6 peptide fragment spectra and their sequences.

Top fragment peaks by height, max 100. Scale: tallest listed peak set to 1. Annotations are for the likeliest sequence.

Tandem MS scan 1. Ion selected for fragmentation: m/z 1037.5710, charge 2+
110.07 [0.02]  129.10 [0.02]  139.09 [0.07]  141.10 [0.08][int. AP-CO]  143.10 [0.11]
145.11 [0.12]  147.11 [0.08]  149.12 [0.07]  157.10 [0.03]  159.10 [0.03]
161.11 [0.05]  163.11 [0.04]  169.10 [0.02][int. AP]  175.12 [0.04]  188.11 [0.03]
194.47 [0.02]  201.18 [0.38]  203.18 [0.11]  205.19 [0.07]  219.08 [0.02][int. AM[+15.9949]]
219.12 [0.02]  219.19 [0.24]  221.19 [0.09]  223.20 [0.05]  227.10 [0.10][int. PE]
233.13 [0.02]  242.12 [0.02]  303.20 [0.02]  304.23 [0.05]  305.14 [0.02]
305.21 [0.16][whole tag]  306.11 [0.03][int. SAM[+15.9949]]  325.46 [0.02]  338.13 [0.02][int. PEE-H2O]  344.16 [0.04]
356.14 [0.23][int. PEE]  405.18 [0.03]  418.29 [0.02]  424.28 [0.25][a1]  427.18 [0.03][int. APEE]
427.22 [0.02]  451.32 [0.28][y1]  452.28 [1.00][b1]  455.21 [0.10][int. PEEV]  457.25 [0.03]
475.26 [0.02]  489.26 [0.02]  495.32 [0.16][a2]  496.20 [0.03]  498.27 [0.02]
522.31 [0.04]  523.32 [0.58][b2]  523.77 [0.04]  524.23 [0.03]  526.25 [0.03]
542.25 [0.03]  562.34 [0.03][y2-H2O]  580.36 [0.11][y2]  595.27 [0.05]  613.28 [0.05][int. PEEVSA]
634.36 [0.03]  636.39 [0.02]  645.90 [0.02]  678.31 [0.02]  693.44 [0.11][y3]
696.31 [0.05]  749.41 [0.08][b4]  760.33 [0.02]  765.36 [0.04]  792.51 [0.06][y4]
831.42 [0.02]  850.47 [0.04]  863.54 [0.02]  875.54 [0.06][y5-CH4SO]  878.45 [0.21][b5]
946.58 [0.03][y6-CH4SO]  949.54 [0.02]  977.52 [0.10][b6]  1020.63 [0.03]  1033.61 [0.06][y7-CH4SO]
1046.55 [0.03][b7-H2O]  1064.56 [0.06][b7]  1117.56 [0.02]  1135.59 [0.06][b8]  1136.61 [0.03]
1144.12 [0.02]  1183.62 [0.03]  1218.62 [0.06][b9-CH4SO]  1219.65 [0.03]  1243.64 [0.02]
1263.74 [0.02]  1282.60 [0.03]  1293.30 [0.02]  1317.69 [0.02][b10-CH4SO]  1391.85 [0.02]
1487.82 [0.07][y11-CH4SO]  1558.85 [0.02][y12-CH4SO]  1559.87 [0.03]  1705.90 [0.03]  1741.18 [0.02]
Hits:
1) [+304.2054]-FAPEEVSAM[+15.9949]VLQ[+0.9840]K[+304.2054] (prob. 99%)
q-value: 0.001
Source protein: ER luminal binding protein (BiP, B7FUB7)
Position in protein: 142-154
Order taken from the database: P3-E4

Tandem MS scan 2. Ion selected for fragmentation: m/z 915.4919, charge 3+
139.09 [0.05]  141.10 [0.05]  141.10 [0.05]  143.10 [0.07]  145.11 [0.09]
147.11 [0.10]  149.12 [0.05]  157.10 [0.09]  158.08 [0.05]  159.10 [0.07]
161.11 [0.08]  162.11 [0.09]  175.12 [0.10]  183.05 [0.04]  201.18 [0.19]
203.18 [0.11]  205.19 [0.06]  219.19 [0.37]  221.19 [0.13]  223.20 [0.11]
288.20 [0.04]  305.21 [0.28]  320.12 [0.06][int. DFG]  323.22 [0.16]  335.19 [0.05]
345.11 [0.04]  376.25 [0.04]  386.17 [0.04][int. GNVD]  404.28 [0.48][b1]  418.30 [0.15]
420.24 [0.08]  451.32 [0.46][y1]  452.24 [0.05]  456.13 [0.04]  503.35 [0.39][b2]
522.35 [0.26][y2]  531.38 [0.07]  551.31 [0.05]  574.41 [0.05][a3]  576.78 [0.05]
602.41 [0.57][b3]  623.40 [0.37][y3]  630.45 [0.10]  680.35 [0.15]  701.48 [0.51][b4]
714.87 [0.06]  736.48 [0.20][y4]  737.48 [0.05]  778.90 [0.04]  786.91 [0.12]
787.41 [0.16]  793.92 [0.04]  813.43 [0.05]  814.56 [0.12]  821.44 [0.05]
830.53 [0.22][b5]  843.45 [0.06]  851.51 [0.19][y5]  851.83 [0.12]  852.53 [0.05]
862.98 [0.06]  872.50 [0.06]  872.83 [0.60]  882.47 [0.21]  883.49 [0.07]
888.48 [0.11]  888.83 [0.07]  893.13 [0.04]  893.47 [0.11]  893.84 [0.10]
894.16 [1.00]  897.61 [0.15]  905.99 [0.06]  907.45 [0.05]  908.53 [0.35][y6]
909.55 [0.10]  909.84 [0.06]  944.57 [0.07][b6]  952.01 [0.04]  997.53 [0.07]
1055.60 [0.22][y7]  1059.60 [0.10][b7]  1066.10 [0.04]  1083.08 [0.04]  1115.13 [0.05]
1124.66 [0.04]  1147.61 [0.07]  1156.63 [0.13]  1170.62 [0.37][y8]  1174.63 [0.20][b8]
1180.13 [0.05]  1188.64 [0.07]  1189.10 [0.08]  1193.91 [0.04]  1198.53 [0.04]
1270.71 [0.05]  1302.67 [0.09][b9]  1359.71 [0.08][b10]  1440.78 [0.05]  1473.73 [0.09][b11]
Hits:
1) [+304.2054]-VVVVENDDQGNVDFGDLTAK[+304.2054] selected as M+2 (prob. 99%)
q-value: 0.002
Source protein: Glycine cleavage system P protein (GDCP, B7G5Z8)
Position in protein: 646-665
Order taken from the database: none

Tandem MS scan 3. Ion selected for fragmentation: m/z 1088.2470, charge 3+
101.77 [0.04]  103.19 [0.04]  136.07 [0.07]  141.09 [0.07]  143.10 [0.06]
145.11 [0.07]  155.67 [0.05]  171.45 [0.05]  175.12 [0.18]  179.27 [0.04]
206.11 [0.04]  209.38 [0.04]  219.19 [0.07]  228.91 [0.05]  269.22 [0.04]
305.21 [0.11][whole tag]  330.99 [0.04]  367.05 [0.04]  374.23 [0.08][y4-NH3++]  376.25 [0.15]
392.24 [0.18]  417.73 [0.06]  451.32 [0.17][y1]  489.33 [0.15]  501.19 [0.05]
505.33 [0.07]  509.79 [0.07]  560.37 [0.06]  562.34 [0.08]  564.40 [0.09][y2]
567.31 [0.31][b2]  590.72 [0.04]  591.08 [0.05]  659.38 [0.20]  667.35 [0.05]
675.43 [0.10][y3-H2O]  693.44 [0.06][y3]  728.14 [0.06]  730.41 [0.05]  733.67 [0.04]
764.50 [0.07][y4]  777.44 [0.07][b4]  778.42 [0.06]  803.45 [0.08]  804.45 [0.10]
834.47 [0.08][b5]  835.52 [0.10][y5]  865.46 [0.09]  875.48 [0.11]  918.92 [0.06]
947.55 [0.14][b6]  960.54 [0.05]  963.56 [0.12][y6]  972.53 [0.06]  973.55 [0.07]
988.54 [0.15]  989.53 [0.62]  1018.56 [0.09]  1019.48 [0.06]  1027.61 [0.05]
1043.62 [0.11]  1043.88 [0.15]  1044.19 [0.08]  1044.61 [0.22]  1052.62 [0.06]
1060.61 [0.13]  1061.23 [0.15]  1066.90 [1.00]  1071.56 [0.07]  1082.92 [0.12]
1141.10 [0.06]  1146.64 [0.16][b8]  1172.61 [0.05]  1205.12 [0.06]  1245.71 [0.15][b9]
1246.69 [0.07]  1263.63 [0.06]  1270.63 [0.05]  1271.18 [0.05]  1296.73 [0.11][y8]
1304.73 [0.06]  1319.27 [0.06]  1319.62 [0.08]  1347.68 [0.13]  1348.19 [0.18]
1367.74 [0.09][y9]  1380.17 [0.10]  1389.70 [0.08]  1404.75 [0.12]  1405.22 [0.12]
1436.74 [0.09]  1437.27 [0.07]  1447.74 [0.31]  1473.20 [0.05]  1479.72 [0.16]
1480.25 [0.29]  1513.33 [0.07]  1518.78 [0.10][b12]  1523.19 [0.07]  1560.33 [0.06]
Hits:
1) [+304.2054]-FDPLGLAQVGSEQTFAWFQAAELK[+304.2054] selected as M+1 (prob. 85%)
2) [+304.2054]-FDPLGLAQVGSEQ[+0.9840]TFAWFQAAELK[+304.2054] (prob. 10%)
A deamidated peptide is hard to tell from a heavier isotope of the unmodified one.
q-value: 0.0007
Source protein: Uncharacterized protein (PTTT1_LOCUS52891, A0A8J9XAA0)
Position in protein: 23-46
Order taken from the database: F1-D2, P3-L4, A7-Q8, G10-E12, Q13-F15, W17-F18

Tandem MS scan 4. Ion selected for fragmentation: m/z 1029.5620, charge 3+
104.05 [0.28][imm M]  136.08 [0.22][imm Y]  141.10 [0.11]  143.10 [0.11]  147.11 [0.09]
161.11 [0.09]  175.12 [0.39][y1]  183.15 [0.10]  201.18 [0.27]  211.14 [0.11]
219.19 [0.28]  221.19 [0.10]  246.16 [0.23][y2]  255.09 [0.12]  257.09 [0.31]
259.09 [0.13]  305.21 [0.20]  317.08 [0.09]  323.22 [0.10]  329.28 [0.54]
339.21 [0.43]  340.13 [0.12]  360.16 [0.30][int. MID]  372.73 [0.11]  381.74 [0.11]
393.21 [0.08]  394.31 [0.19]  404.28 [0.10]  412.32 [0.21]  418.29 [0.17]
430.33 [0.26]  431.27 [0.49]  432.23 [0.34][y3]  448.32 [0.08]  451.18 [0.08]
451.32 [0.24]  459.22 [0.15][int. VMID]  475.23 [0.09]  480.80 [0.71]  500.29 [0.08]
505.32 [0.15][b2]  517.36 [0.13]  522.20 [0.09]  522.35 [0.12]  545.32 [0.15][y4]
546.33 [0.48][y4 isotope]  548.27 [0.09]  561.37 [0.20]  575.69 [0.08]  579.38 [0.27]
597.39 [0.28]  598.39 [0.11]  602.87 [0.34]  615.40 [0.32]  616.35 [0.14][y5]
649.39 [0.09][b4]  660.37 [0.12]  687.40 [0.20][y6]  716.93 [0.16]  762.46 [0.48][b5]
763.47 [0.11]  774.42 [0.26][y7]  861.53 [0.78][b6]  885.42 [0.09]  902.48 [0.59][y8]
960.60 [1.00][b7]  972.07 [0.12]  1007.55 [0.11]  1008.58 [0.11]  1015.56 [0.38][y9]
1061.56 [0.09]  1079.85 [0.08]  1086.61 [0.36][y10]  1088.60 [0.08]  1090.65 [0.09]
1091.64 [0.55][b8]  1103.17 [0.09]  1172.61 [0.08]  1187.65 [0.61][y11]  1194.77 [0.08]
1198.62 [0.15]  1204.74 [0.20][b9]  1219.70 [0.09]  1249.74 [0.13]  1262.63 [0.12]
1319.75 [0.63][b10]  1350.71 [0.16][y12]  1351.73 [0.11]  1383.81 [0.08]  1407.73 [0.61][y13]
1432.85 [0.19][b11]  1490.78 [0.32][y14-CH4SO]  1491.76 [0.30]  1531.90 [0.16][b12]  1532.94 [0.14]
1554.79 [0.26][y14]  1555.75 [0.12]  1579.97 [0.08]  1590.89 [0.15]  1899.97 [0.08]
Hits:
1) [+304.2054]-TVGSIVVMIDLVM[+15.9949]GYTAIQSAAIWAR selected as M+1 (prob. 99%)
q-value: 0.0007
Source protein: Ribulose bisphosphate carboxylase large chain (rbcL, Q9TK52)
Position in protein: 263-288
Order taken from the database: T1-V2, G3-S4

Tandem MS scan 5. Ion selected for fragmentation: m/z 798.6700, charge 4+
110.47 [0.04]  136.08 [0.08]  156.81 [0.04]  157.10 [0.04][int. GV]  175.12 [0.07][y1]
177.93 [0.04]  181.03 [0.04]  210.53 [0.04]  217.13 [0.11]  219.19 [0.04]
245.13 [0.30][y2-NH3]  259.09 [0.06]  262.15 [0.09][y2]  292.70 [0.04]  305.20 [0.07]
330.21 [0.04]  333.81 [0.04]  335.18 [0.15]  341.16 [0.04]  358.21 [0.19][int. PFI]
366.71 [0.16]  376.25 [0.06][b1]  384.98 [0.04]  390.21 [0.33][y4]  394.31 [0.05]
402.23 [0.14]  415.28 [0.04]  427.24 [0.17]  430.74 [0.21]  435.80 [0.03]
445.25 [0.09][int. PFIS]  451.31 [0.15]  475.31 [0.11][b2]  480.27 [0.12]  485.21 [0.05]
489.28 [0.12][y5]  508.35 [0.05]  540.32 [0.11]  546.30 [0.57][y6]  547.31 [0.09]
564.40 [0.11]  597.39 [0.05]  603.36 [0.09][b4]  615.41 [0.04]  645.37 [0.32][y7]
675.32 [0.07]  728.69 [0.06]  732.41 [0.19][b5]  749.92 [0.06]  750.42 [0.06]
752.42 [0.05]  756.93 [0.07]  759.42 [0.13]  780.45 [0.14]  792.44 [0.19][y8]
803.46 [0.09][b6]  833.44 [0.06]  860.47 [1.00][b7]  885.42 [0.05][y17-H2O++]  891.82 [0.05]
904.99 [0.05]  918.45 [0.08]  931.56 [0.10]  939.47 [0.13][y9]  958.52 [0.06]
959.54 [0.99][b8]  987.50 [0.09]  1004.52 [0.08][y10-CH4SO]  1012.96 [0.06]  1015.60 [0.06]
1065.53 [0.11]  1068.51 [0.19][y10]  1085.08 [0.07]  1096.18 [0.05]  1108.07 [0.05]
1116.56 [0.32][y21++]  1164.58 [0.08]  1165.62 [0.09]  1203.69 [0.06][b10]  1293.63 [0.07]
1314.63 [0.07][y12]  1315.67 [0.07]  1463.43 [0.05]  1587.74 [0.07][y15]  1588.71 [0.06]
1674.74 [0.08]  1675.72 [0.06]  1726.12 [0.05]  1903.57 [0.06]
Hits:
1) [+304.2054]-AVAGEAGVPFISISGSEFVEM[+15.9949]FVGVGASR selected as M+1 (prob. 99%)
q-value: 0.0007
Source protein: AAA+ ATPase domain-containing protein (PHATRDRAFT_17504, B7FPI1)
Position in protein: 247-275
Order taken from the database: A3-G4, P9-F10, I11-S14, G15-E17, F18-V19, G26-A27

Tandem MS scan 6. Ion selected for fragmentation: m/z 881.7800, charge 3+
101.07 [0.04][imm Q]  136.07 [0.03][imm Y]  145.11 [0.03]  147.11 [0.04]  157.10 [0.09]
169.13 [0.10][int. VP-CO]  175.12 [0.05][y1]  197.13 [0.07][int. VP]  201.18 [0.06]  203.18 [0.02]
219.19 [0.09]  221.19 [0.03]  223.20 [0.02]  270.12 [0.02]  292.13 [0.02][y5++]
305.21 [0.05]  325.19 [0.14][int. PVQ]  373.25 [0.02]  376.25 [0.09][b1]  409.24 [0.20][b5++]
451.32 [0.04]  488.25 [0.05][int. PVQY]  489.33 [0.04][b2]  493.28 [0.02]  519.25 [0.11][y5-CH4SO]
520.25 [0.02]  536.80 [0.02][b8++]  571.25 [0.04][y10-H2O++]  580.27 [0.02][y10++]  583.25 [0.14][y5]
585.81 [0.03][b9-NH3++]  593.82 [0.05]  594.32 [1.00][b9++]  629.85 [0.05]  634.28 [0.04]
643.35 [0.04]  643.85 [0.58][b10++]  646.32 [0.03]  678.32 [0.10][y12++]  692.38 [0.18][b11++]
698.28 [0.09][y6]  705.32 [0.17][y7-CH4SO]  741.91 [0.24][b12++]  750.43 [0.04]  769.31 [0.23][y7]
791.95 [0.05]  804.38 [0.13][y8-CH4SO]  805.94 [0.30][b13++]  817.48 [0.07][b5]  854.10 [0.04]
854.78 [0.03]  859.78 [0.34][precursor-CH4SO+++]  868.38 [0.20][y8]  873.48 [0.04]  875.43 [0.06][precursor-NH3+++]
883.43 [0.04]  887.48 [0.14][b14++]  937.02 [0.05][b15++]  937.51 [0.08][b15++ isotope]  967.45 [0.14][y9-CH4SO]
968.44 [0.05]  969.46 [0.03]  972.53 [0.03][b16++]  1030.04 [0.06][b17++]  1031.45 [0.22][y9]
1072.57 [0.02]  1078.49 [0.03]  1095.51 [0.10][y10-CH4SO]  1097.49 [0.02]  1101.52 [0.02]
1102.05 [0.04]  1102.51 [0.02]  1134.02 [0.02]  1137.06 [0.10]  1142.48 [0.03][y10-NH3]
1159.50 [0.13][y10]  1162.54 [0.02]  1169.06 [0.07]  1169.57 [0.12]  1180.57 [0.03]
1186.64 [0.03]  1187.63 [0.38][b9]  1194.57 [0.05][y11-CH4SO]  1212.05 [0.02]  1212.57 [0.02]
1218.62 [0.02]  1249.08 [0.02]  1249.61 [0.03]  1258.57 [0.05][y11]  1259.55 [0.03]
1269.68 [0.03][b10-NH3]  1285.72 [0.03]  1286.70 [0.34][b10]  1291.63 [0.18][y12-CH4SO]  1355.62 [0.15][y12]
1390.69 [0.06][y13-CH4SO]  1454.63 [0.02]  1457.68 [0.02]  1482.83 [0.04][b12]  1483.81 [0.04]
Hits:
1) [+304.2054]-ALGRDPASDVPVQYVADSSM[+15.9949]SR selected as M+2 (prob. 99%)
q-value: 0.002
Source protein: AAA+ ATPase domain-containing protein (PTTT1_LOCUS34057, A0A8J9X6W8)
Position in protein: 33-54
Order taken from the database: G3-D5, P6-S8, S18-S21

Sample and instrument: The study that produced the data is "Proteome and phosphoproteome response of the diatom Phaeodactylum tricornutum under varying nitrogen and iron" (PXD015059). Sample organism: Phaeodactylum tricornutum. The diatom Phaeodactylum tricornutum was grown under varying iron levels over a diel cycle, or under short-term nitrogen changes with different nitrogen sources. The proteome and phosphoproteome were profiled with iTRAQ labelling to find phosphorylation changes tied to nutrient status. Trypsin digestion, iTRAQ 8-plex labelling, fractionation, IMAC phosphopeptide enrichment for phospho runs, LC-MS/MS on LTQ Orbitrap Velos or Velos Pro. The digest was prepared with trypsin. Data were collected on LTQ Orbitrap Velos.